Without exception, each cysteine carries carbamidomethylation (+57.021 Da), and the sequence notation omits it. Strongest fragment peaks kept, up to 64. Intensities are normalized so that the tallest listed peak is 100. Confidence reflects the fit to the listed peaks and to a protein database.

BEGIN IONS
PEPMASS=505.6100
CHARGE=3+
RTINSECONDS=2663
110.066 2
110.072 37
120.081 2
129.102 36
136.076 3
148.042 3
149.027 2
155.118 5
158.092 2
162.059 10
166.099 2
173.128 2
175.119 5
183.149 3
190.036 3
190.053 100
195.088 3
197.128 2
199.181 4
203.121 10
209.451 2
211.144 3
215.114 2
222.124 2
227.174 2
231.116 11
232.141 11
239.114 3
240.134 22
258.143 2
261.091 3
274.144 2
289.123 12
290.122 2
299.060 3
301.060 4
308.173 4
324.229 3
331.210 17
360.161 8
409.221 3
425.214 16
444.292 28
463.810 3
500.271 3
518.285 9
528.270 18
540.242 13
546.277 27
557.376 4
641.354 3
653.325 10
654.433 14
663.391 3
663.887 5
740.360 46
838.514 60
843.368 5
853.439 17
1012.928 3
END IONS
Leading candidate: [Acetyl]-M[Oxidation]VMEKPSPLLVGR
P(correct): 90%
Modified residues: acetylation on the N-terminus and oxidation on M1
Mass error: +5.6 ppm
Share of listed intensity explained: 53%
Backbone bonds with an ion: 9 of 12
Measured neutral mass: 1513.808 Da
Order taken from the database: M3-K5, P6-S7
Matched peaks:
| m/z | ion |
|---|---|
| 158.092 | y1-NH3 |
| 162.059 | a1 |
| 175.119 | y1 |
| 183.149 | PL-CO internal |
| 190.053 | b1 |
| 199.181 | LL-CO internal |
| 203.121 | VM-CO internal |
| 211.144 | PL internal |
| 215.114 | y2-NH3 |
| 227.174 | LL internal |
| 231.116 | VM internal |
| 232.141 | y2 |
| 240.134 | EK-H2O internal |
| 258.143 | EK internal |
| 261.091 | ME internal |
| 289.123 | b2 |
| 324.229 | PLL internal |
| 331.210 | y3 |
| 360.161 | VME internal |
| 444.292 | y4 |
| 557.376 | y5 |
| 654.433 | y6 |
| 663.391 | y12^2 |
| 838.514 | y8 |
| 843.368 | b7-H2O |

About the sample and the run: organism=Homo sapiens. Protein digestion was performed with trypsin. Method used for fragmentation: HCD.